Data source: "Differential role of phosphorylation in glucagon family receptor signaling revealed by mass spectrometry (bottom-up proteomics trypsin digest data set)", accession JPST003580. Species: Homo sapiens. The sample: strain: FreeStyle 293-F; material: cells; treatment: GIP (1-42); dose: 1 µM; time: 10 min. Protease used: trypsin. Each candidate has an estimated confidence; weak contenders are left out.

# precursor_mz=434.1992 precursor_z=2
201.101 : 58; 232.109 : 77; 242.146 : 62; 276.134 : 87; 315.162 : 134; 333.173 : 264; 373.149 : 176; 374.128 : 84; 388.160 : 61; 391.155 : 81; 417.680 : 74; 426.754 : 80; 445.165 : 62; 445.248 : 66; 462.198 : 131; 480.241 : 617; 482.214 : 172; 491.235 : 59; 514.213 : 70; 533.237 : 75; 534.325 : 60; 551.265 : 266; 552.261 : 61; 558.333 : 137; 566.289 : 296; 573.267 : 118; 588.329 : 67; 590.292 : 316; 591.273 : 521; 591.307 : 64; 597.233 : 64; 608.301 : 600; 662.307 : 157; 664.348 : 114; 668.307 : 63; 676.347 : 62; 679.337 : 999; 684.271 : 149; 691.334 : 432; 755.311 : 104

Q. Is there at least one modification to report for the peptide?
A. Yes. Modification(s): carbamidomethylation on the N-terminus.

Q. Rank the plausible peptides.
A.
  (cam)-MAQFDAK [0.90]

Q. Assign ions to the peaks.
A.
ion	m/z
a2	232.109
QF internal	276.134
y3-18	315.162
y3	333.173
b3	388.160
QFD internal	391.155
AQFD internal	462.198
y4	480.241
y5-18	590.292
y5-17	591.273
y5	608.301
y6-17	662.307
y6	679.337

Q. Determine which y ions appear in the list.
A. y3, y4, y5 and y6.

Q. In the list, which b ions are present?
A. b3.

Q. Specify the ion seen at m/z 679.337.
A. m/z 679.337: y6, the last 6 residues (AQFDAK), charge 1+.

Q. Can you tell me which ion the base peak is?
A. For m/z 679.337, the assignment is y6: the last 6 residues (AQFDAK), charge 1+.